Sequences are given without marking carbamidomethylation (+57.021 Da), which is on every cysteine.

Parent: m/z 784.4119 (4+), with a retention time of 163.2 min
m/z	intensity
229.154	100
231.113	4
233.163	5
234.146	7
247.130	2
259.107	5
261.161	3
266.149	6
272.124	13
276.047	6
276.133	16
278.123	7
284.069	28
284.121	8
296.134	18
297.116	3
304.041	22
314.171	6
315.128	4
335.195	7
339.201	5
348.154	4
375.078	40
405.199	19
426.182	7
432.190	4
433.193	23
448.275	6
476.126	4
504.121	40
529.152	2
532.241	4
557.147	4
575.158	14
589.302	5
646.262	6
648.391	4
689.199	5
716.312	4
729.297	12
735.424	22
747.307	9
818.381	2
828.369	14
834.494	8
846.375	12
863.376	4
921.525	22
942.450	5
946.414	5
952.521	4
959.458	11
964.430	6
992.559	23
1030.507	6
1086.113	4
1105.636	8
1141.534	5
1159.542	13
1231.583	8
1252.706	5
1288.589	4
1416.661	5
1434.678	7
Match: ASHHPADFTPAVHASLDKFLASVSTVLTSK
Estimated confidence: 50%
Competing matches: ASHHPADFTPAVHASLDKFIASVSTVLTSK (50%)
The sequence fits with Ile and with Leu.
Precursor neutral mass: 3133.618 Da
Assignments for the leading candidate:
- 234.146: y2
- 278.123: b3-H2O
- 284.121: int(PAD)
- 296.134: b3
- 335.195: y3
- 405.199: a4
- 432.190: b8(2+)
- 433.193: b4
- 448.275: y4
- 532.241: int(PADFT)
- 648.391: y6
- 716.312: b7
- 735.424: y7
- 834.494: y8
- 863.376: b8
- 921.525: y9
- 946.414: b9-H2O
- 952.521: y18(2+)
- 964.430: b9
- 992.559: y10
- 1086.113: y21(2+)
- 1105.636: y11
- 1231.583: b12
- 1252.706: y12

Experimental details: Digested with trypsin. Acquisition instrument: Q Exactive Plus.